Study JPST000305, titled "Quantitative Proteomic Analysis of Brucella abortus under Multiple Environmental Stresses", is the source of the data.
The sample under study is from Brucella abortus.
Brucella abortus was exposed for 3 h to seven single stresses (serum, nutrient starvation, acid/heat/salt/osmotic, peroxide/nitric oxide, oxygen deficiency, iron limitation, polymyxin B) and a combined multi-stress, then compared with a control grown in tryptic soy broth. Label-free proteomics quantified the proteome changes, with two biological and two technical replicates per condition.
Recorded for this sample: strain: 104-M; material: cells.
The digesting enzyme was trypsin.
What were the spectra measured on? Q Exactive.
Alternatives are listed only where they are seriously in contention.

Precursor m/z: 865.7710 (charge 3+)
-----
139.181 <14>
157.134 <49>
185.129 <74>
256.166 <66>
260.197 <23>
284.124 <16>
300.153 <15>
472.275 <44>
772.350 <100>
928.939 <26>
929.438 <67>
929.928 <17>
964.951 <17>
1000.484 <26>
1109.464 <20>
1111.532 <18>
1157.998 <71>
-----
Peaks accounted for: 260.197 -> y2; 472.275 -> y4; 928.939 -> y16^2+; 185.129 -> b2; 256.166 -> b3; 157.134 -> a2; 284.124 -> int(APD); 300.153 -> int(LAD)
Best candidate: AIALADLAPDLC[Carbamidomethyl]FIVDHC[Carbamidomethyl]GAPDIK
Confidence in the match: 90%
Modified residues: carbamidomethylation on C12 and carbamidomethylation on C18
Elemental formula: C115H183N29O35S2
Intensity explained: 47%
From protein: Amidohydrolase-related domain-containing protein (BruAb1_0228, Q57FE9)
Organism: Brucella abortus
Residues whose order the peaks leave open: A1-I2, L4-A8, P9-A20, P21-D22, I23-K24